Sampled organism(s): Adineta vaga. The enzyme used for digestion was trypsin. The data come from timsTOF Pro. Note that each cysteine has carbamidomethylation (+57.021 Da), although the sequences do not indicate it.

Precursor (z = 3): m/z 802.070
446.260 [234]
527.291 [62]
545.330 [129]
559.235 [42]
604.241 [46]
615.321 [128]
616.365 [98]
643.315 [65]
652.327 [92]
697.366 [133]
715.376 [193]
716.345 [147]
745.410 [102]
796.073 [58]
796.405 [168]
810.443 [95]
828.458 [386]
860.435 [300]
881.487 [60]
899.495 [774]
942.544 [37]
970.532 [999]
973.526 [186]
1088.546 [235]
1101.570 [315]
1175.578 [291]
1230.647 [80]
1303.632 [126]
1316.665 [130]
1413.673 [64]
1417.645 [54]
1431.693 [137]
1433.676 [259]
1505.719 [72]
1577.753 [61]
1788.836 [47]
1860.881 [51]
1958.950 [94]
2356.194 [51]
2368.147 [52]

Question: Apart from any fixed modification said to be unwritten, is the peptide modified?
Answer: Yes, the following: oxidation on M10.

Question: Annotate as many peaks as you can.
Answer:
| m/z | ion |
|---|---|
| 446.260 | y4 |
| 545.330 | y5 +V |
| 616.365 | y6 +A |
| 745.410 | y7 +E |
| 860.435 | y8 +D |
| 973.526 | y9 +L |
| 1088.546 | y10 +D |
| 1505.719 | y14 |
| 527.291 | b4 |
| 715.376 | b6 +ST |
| 828.458 | b7 +I |
| 899.495 | b8 +A |
| 970.532 | b9 +A |
| 1316.665 | b12 +M[+15.9949]QA |
| 1431.693 | b13 +D |
| 716.345 | b13^2 |
| 1788.836 | b16 +LDE |
| 1958.950 | b18 +AV |
| 1417.645 | y13-NH3 |
| 1860.881 | y18-NH3 |
| 697.366 | b6-H2O |
| 810.443 | b7-H2O |
| 881.487 | b8-H2O |
| 1413.673 | b13-H2O |
| 942.544 | a9 |
| 796.073 | parent-H2O^3 |
| 796.405 | parent-NH3^3 |

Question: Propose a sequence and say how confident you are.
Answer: RQLESTIAAM[+15.9949]QADLDEAVGELK
Confidence: high, 99%

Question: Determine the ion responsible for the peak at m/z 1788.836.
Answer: That peak, m/z 1788.836, is b16: the first 16 residues (RQLESTIAAMQADLDE), charge 1+.